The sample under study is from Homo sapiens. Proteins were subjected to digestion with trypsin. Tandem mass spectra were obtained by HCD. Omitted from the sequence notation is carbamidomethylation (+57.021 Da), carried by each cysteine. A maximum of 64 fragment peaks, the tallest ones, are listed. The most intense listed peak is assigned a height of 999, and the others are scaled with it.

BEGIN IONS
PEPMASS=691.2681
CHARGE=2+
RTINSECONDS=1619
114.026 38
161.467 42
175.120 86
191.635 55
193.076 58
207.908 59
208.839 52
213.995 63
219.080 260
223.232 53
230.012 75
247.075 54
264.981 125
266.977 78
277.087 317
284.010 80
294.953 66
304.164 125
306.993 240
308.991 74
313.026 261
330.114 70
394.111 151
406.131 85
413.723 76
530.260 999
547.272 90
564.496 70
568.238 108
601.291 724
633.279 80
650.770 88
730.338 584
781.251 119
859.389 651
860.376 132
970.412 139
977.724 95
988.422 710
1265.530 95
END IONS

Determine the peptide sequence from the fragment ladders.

At charge 2+, a precursor m/z of 691.2681 gives a neutral mass of 1380.522 Da.

With water plus a proton (19.018) as the starting point, the y ladder from the C-terminus reads:
y1 175.120: +156.102 = R
y2 304.164: +129.044 = E
y4 530.260: +226.096 = perhaps E + P (order unknown)
y5 601.291: +71.031 = A
y6 730.338: +129.047 = E
y7 859.389: +129.051 = E
y8 988.422: +129.033 = E
Between the last y ion and the whole peptide (MH+): 393.11 = residues left unassigned

b ions read from the N-terminal end; the starting point is a proton (1.007):
b2 247.075: +246.068 = perhaps D + M (order unknown)
b3 394.111: +147.036 = M(+15.99)
b? 781.251: +387.140 = residues left unassigned

The steps fix <gap 246.068>M[Oxidation]EEEA<gap 226.096>ER, where a mass stands for residues that they leave open.

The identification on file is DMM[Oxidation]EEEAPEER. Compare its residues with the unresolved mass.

246.068 Da is DM, whose residues add up to 246.067.
226.096 Da is PE, whose residues add up to 226.095.
Whole peptide: calculated 1380.517 Da, measured 1380.522.

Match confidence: 99%
Identified fragments:
- y4, 530.26
- y5, 601.29
- y8, 988.42
- y7, 859.39
- y6, 730.34
- internal M[Oxidation]E, 277.09
- a2, 219.08
- b3, 394.11
- y8-H2O, 970.41
- y2, 304.16
- b6, 781.25
- y9++, 568.24
- y1, 175.12
- internal M[Oxidation]EE, 406.13
- b3-CH4SO, 330.11
- b2, 247.08